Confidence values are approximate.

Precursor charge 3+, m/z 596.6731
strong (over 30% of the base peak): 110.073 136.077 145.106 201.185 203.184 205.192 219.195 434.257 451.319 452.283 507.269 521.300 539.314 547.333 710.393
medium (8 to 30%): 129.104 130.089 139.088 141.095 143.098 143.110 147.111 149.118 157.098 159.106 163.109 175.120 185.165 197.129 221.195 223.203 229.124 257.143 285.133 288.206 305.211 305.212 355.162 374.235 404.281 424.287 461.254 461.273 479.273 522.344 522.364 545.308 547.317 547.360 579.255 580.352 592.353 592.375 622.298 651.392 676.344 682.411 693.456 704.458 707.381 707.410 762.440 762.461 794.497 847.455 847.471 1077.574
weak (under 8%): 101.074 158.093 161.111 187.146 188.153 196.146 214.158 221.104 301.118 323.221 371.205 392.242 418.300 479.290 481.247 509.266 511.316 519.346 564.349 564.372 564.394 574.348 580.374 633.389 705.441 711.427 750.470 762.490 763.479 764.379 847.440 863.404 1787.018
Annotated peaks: imm. H 110.073, imm. Y 136.077, cleaved tag 305.212, b1 434.257, y1 451.319, a2 519.346, b2 547.333, y2 580.352, a3 682.411, y3 693.456, b3 710.393, y4 794.497, b4 847.455, b6-H2O 1077.574
Likeliest peptide: (itraq8)-EIYHFTLEK(itraq8), 99%
Mods: an iTRAQ 8-plex tag on the N-terminus and an iTRAQ 8-plex tag on K9; Calculated monoisotopic mass: 1787.0079 Da; Error: -5.8 ppm; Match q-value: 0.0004; From protein: COP9 signalosome complex subunit 4 (COPS4, A0ABI7Y5P5); Protein positions: 83-91; Species: Felis catus; Measured neutral mass: 1786.997 Da; Stretches of unproven order: none

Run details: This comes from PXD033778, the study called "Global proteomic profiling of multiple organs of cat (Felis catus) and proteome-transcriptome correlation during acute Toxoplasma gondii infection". Biological source: Felis catus. Experimental condition: time: 7 days post-infection. The peptides result from digestion with trypsin. Acquisition was done on TripleTOF 5600.